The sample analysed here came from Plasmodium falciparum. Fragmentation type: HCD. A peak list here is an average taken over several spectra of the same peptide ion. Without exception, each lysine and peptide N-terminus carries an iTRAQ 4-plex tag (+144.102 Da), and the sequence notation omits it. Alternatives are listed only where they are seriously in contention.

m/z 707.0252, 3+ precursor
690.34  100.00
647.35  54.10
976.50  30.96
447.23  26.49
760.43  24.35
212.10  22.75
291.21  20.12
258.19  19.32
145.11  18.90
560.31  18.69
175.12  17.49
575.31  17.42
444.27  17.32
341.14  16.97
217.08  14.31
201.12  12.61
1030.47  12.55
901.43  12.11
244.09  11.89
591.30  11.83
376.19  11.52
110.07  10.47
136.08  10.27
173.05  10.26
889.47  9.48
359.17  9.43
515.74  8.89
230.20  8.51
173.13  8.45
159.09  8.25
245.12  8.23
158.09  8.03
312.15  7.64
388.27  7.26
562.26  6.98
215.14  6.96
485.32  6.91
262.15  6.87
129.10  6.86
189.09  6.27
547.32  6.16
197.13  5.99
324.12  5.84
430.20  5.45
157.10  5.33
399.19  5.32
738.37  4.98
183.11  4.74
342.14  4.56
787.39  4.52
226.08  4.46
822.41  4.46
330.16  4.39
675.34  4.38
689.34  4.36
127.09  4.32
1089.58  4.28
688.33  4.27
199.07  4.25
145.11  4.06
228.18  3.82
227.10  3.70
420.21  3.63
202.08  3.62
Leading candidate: IWMDPNEISEISLANSR (very high, 99%)
Modified residues: only the fixed ones | Calculated monoisotopic mass: 2118.0537 Da | Bonds covered: 16 of 16 | Residues whose order the peaks leave open: none
Matched peaks: 145.11 is cleaved tag | 158.09 is y1-NH3 | 159.09 is immonium W | 173.13 is int IS-CO | 175.12 is y1 | 183.11 is int IS-H2O | 189.09 is int SE-CO | 199.07 is int SE-H2O | 201.12 is int IS | 202.08 is int NS | 212.10 is int PN | 217.08 is int SE | 226.08 is int NE-H2O | 230.20 is a1 | 244.09 is int NE | 245.12 is y2-NH3 | 258.19 is b1 | 262.15 is y2 | 312.15 is int EIS-H2O | 330.16 is int EIS | 341.14 is int PNE | 342.14 is int PNE+i | 359.17 is y3-NH3 | 376.19 is y3 | 430.20 is y4-NH3 | 444.27 is b2 | 447.23 is y4 | 547.32 is a3 | 560.31 is y5 | 575.31 is b3 | 647.35 is y6 | 690.34 is b4 | 760.43 is y7 | 787.39 is b5 | 889.47 is y8 | 901.43 is b6 | 976.50 is y9 | 1030.47 is b7 | 1089.58 is y10